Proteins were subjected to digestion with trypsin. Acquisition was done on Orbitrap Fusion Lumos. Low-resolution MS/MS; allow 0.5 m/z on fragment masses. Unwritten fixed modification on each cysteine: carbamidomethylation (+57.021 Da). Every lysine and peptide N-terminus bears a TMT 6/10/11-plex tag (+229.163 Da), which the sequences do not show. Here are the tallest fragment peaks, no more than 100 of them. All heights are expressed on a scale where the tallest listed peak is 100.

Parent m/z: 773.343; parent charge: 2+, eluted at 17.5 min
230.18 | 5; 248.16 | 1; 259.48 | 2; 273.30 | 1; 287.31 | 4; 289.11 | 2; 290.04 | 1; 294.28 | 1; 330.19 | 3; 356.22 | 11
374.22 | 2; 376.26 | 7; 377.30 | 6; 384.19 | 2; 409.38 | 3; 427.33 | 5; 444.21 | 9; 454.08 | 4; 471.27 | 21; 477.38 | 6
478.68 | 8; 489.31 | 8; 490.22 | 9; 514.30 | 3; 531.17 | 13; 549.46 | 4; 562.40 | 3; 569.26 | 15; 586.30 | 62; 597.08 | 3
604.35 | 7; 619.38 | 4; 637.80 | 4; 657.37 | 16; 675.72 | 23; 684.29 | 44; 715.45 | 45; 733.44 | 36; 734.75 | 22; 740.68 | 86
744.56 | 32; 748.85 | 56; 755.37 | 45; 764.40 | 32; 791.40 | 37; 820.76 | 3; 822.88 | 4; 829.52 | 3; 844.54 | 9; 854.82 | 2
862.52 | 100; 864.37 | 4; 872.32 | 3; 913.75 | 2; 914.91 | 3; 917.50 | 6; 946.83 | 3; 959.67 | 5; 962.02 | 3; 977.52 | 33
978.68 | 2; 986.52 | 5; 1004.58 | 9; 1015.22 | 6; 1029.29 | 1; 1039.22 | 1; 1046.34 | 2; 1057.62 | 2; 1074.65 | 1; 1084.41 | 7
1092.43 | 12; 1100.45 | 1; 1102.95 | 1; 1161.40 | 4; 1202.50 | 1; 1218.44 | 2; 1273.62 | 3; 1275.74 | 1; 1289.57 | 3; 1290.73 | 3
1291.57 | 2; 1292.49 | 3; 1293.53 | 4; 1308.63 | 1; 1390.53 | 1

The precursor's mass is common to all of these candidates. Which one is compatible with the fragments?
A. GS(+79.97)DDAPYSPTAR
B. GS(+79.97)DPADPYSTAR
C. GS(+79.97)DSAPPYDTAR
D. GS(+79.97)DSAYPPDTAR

A

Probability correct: 0.99
Peak identities: y4 (444.21), y5 (531.17), y7 (791.40), y8 (862.52), y9 (977.52), y9²⁺ (489.31), y10 (1092.43), b1 (287.31), b3 (569.26), b4 (684.29), b5 (755.37), y3-NH3 (330.19), y4-NH3 (427.33), y5-NH3 (514.30), y8-H2O (844.54), b2-H3PO4 (356.22), b3-H3PO4 (471.27), b4-H3PO4 (586.30), b5-H3PO4 (657.37), b7-H3PO4 (917.50), b8-H3PO4 (1004.58), b8-H2O (1084.41), b10-H3PO4 (1202.50), b11-H3PO4 (1273.62), p-H2O²⁺ (764.40), y9 13C (978.68)